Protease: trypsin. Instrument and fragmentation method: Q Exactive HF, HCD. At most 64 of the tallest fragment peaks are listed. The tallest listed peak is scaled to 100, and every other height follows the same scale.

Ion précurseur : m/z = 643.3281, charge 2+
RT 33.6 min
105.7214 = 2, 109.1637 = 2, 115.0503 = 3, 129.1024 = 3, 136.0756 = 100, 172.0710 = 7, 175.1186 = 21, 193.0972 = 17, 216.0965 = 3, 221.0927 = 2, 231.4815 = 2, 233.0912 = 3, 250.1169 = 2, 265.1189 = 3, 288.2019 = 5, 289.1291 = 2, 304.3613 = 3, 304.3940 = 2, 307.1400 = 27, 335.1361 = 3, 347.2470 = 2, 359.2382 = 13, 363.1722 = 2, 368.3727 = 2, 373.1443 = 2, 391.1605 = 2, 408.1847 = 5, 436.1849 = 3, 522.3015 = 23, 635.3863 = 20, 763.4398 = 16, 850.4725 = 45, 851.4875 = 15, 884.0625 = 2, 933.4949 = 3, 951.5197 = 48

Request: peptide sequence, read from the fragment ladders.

For the precursor at m/z 643.3281 in charge state 2+, the neutral mass is 1284.642 Da.

The y ladder begins at 19.018 (water plus a proton) and is read from the C-terminus:
y1 175.1186: +156.1008 = R
y2 288.2019: +113.0833 = L/I
y3 359.2382: +71.0363 = A
y4 522.3015: +163.0633 = Y
y5 635.3863: +113.0848 = L/I
y6 763.4398: +128.0535 = Q
y7 850.4725: +87.0327 = S
y8 951.5197: +101.0472 = T
Delta mass, final y ion to intact peptide (MH+): 334.13 = an unassigned stretch

b series, read from the N-terminus, starting from a proton (1.007):
b(n) 115.0503: +114.0430 = a mass that would fit N, or G + G
b(n) 172.0710: +57.0207 = G
b(n) 335.1361: +163.0651 = Y
b(n) 436.1849: +101.0488 = T

Reading, N- to C-terminus: [gap 114.0430]GYTSQLYALR (unresolved stretches are given as masses). L = Leu or Ile.

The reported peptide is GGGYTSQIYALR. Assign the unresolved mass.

114.0430: GG, 114.043 by calculation
Total: 1284.646 Da calculated, 1284.642 Da from the precursor.

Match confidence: 99%
Fragment annotation: {"115.0503": "b2", "136.0756": "imm(Y)", "172.0710": "b3", "175.1186": "y1", "193.0972": "internal GY-CO", "216.0965": "internal SQ", "221.0927": "internal GY", "265.1189": "internal YT", "288.2019": "y2", "307.1400": "a4", "335.1361": "b4", "359.2382": "y3", "408.1847": "a5", "436.1849": "b5", "522.3015": "y4", "635.3863": "y5", "763.4398": "y6", "850.4725": "y7", "951.5197": "y8"}